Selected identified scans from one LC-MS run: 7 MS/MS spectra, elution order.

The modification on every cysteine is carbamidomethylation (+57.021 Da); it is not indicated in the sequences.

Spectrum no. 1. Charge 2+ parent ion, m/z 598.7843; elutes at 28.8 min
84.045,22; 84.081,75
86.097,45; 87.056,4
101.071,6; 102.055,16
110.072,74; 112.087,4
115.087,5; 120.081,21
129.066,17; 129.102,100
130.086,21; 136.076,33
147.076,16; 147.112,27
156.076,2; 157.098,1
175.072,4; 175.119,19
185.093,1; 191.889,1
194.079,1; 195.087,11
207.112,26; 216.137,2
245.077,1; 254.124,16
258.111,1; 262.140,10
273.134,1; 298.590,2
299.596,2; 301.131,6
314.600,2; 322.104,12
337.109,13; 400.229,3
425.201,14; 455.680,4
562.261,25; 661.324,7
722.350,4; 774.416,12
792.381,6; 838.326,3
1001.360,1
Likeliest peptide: SSTM[Oxidation]LVHYDK (confident)
Intensity explained: 67%
Identified fragments:
mz,ion
147.112,y1
262.140,y2
425.201,y3
562.261,y4
661.324,y5
774.416,y6
175.072,b2
129.102,y1-H2O
130.086,y1-NH3
258.111,b3-H2O
147.076,a2
273.134,internal HY-CO
301.131,internal HY
84.081,K-NH3 immonium
86.097,L/I immonium
110.072,H immonium
136.076,Y immonium

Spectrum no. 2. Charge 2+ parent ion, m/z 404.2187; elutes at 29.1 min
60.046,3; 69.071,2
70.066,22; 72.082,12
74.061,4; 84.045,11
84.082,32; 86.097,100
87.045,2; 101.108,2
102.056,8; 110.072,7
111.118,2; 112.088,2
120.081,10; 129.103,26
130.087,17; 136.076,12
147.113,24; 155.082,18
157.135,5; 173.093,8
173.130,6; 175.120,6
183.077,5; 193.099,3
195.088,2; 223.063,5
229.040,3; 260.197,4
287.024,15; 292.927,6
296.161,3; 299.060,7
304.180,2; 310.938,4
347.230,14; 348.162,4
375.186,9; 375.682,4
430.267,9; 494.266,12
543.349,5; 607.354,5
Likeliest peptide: EALM[Oxidation]SLK (confident)
Intensity explained: 64%
Identified fragments:
mz,ion
147.113,y1
260.197,y2
347.230,y3
494.266,y4
607.354,y5
304.180,y5++
129.103,y1-H2O
130.087,y1-NH3
430.267,y4-CH4SO
543.349,y5-CH4SO
183.077,b2-H2O
296.161,b3-H2O
102.056,a1
173.093,a2
348.162,internal LM[Oxidation]S
60.046,S immonium
84.045,E-H2O immonium
84.082,K-NH3 immonium
86.097,L/I immonium
101.108,K immonium

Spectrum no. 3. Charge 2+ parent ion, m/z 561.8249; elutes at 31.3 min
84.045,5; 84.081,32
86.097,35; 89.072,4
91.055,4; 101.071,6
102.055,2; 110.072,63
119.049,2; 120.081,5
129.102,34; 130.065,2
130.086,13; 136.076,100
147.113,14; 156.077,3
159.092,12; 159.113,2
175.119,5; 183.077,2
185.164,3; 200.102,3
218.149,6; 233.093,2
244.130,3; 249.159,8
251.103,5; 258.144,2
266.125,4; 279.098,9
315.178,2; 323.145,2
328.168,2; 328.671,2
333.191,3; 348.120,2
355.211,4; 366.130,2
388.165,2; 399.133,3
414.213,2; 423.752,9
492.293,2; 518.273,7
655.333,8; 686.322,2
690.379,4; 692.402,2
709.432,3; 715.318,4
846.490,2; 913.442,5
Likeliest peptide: YLHQLIHAK (confident)
Intensity explained: 74%
Identified fragments:
mz,ion
147.113,y1
218.149,y2
355.211,y3
709.432,y6
846.490,y7
423.752,y7++
414.213,b3
129.102,y1-H2O
130.086,y1-NH3
692.402,y6-NH3
249.159,a2
266.125,internal HQ
492.293,internal LHQL
84.045,Q-NH3 immonium
84.081,K-NH3 immonium
86.097,L/I immonium
101.071,Q immonium
110.072,H immonium
136.076,Y immonium

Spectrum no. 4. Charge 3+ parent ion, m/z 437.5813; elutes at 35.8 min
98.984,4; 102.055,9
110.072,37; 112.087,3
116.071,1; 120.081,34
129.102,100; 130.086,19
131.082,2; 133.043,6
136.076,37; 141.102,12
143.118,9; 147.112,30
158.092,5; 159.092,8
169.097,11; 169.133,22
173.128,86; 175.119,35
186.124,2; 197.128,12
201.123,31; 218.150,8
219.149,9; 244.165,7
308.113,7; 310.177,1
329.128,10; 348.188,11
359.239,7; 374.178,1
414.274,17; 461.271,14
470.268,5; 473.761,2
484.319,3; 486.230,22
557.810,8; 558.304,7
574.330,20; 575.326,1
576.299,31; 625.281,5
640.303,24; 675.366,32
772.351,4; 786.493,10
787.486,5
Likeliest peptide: VPPACPFKPVAK (confident)
Intensity explained: 39%
Identified fragments:
mz,ion
147.112,y1
218.150,y2
414.274,y4
786.493,y7
473.761,y8++
557.810,y10++
197.128,b2
129.102,y1-H2O
130.086,y1-NH3
201.123,y2-NH3
169.133,a2
329.128,internal PAC
120.081,F immonium
133.043,C(cam) immonium

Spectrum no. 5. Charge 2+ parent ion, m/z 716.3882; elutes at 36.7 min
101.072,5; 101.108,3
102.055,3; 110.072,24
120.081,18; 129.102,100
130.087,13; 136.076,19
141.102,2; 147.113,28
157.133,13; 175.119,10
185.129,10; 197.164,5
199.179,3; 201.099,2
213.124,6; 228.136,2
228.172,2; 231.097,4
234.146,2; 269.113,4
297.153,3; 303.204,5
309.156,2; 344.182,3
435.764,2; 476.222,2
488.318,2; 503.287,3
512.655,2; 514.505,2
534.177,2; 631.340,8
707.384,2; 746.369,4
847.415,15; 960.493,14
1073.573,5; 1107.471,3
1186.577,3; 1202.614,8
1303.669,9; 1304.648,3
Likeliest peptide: KTELLTDQAEGVK (confident)
Intensity explained: 63%
Identified fragments:
mz,ion
147.113,y1
303.204,y3
503.287,y5
631.340,y6
746.369,y7
847.415,y8
960.493,y9
1073.573,y10
1202.614,y11
1303.669,y12
1186.577,b11
129.102,y1-H2O
130.087,y1-NH3
228.172,y2-H2O
213.124,b2-NH3
101.108,a1
707.384,parent-H2O++
344.182,internal TEL
101.072,Q immonium
102.055,E immonium

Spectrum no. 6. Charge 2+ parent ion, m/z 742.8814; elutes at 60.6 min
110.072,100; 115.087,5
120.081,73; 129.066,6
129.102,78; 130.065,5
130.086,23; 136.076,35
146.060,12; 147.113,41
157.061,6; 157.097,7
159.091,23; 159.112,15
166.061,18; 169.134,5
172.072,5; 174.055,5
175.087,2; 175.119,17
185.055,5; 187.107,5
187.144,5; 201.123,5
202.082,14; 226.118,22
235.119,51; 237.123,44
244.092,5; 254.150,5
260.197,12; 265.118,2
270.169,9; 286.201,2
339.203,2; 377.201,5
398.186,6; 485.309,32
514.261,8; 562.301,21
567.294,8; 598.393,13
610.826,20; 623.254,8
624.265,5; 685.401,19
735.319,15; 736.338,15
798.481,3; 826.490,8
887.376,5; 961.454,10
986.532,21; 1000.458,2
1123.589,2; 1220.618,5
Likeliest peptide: TYPHCLDLPQLK (confident)
Intensity explained: 59%
Identified fragments:
mz,ion
147.113,y1
260.197,y2
485.309,y4
598.393,y5
986.532,y8
1123.589,y9
562.301,y9++
610.826,y10++
265.118,b2
887.376,b7
1000.458,b8
129.102,y1-H2O
130.086,y1-NH3
237.123,a2
226.118,internal PQ
235.119,internal PH
339.203,internal LPQ
398.186,internal YPH
110.072,H immonium
136.076,Y immonium

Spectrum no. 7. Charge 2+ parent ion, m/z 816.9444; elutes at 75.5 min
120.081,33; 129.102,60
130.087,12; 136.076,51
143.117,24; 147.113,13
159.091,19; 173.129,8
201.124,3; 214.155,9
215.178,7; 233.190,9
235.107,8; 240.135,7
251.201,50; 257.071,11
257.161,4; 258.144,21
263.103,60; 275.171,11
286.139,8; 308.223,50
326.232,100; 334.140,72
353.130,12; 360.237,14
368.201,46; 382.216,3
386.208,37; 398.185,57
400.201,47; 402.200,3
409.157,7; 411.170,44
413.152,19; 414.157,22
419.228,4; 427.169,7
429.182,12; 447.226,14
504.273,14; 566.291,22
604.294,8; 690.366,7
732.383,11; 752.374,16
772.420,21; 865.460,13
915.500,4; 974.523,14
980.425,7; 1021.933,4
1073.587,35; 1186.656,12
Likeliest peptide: FDALLVELKEAEQK (confident)
Intensity explained: 36%
Identified fragments:
mz,ion
147.113,y1
275.171,y2
604.294,y5
732.383,y6
974.523,y8
1073.587,y9
1186.656,y10
263.103,b2
334.140,b3
447.226,b4
129.102,y1-H2O
130.087,y1-NH3
257.161,y2-H2O
258.144,y2-NH3
386.208,y3-H2O
235.107,a2
419.228,a4
120.081,F immonium

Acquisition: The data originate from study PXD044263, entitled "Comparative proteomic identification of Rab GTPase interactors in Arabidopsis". The sample was prepared from Arabidopsis thaliana. Recorded for this sample: strain: Col-0; material: roots; treatment: naphthyl acetic acid; dose: 5 µM; time: 3 days after treatment (17 days growth); medium: 0.3x Murashige and Skoog, 1% sucrose, liquid; extract: anti-GFP co-immunoprecipitation of crosslinked microsomes. Cleaved with trypsin. Measurements were performed with Q Exactive as the instrument.